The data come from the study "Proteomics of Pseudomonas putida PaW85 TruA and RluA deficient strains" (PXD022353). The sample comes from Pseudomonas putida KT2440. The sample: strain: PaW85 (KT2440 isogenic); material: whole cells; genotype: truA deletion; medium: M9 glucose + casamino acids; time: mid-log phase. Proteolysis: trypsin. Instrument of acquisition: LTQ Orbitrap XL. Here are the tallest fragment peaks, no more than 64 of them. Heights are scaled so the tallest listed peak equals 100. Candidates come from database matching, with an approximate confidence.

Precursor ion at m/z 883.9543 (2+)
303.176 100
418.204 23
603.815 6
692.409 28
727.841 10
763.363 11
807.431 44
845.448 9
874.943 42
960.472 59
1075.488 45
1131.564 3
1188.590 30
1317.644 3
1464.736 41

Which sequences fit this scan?
KLAHELDGELKDDQR (99%)

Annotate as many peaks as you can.
y2 (303.176), y3 (418.204), b6 (692.409), y12++ (727.841), y13++ (763.363), b7 (807.431), parent-H2O++ (874.943), y8 (960.472), y9 (1075.488), y10 (1188.590), y11 (1317.644), b13 (1464.736)